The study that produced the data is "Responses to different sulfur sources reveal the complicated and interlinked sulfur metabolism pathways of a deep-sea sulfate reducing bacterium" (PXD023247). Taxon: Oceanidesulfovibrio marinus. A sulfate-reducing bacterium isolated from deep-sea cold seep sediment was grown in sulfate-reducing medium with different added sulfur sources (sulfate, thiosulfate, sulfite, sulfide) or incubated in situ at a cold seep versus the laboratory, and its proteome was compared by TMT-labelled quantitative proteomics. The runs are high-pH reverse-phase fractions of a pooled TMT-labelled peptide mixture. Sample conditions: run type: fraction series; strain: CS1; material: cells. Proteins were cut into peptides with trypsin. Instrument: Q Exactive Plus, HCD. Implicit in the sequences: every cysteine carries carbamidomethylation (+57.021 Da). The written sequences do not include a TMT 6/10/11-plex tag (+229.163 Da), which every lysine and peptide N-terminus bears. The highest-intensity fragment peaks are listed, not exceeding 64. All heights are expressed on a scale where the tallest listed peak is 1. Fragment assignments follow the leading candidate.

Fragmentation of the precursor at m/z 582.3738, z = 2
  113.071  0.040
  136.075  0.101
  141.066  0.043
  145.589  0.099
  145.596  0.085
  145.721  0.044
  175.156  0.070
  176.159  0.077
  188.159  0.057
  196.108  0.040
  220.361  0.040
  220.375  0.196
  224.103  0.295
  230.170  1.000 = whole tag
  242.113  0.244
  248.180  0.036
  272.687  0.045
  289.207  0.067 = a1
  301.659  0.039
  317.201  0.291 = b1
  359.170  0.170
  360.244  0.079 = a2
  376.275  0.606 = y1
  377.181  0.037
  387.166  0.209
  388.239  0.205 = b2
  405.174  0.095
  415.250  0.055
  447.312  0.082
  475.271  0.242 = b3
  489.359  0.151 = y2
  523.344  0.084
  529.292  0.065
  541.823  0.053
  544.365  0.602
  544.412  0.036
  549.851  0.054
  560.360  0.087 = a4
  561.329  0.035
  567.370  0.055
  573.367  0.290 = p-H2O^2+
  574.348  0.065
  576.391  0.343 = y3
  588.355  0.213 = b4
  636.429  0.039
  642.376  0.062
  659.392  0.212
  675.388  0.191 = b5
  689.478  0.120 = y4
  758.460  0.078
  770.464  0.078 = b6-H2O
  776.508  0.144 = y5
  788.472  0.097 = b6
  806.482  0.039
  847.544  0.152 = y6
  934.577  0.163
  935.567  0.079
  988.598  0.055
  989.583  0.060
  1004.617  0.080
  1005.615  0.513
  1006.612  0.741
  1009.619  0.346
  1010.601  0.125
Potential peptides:
1) SASISLK, probability 0.99
Mods: only the fixed ones; Elemental formula: C46[13C]8H96N10[15N]2O15; Calculated mass: 1162.7327 Da; Precursor mass error: +0.3 ppm; Explained intensity: 43%; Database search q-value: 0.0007; Protein match: Neelaredoxin (DQK91_14115, A0A6P1ZET7); Precursor neutral mass: 1162.733 Da; Cleavage: one end was not made by the enzyme; Stretches of unproven order: none